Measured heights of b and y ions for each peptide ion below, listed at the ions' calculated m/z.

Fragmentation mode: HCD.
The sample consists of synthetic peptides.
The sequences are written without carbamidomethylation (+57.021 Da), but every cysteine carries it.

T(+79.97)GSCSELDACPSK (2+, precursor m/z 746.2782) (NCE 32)
[147.113,11%] <y1>
[234.145,10%] <y2>
[239.043,3%] <b2>
[326.075,3%] <b3>
[331.198,100%] <y3>
[491.228,27%] <y4>
[562.265,37%] <y5>
[583.744,10%] <y10²⁺>
[677.292,39%] <y6>
[790.376,35%] <y7>
[919.419,28%] <y8>
[1006.451,48%] <y9>
[1166.482,35%] <y10>
[1310.535,5%] <y12>

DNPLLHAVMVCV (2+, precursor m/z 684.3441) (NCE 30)
[118.086,5%] <y1>
[230.077,7%] <b2>
[278.117,100%] <y2>
[327.130,2%] <b3>
[377.185,10%] <y3>
[430.735,3%] <b8²⁺>
[440.214,5%] <b4>
[496.255,8%] <b9²⁺>
[508.226,4%] <y4>
[545.789,3%] <b10²⁺>
[553.298,4%] <b5>
[569.809,1%] <y10²⁺>
[690.357,9%] <b6>
[761.394,17%] <b7>
[815.390,2%] <y7>
[860.462,33%] <b8>
[928.474,1%] <y8>
[991.503,39%] <b9>
[1090.571,35%] <b10>
[1138.611,4%] <y10>
[1250.602,2%] <b11>

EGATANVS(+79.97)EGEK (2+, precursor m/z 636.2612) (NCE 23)
[147.113,9%] <y1>
[187.071,10%] <b2>
[258.108,28%] <b3>
[333.177,11%] <y3>
[359.156,15%] <b4>
[421.668,7%] <y7²⁺>
[430.193,18%] <b5>
[462.219,4%] <y4>
[507.711,23%] <y9²⁺>
[543.229,14%] <y10²⁺>
[571.740,6%] <y11²⁺>
[629.218,71%] <y5>
[643.305,7%] <b7>
[728.286,22%] <y6>
[842.329,100%] <y7>
[913.366,65%] <y8>
[1014.414,36%] <y9>
[1085.451,5%] <y10>